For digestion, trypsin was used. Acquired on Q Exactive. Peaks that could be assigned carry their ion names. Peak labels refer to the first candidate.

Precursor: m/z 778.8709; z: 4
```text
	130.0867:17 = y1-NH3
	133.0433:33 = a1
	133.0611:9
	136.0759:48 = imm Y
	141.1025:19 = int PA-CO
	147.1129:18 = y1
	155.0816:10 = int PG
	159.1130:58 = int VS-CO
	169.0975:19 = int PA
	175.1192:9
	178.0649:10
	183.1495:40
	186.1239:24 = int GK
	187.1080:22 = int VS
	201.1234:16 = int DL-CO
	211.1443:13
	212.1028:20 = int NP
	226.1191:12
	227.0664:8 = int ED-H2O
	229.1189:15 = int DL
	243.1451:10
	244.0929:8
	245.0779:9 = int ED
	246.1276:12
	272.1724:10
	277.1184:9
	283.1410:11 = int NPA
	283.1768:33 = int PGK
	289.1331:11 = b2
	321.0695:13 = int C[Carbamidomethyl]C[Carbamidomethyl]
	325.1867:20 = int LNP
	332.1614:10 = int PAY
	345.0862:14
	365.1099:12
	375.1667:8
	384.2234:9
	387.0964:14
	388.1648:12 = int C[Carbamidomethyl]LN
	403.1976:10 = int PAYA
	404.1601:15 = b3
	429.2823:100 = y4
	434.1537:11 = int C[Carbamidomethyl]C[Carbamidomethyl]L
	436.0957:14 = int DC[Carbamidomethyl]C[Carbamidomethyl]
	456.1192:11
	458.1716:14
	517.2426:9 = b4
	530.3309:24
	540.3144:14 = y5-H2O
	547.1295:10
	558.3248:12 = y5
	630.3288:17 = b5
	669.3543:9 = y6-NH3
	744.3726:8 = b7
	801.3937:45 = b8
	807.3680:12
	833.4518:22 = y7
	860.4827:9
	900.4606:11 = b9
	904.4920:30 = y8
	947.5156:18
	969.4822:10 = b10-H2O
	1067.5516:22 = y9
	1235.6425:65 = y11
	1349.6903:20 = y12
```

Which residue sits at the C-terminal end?
Lysine (K).

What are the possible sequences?
C[Carbamidomethyl]KDLLGGGVSVEDC[Carbamidomethyl]C[Carbamidomethyl]LNPAYAFQEPGKK
Conf.: 99%

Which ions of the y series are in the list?
y1, y4, y5, y7, y8, y9, y11 and y12.

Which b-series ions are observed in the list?
b2, b3, b4, b5, b7, b8 and b9.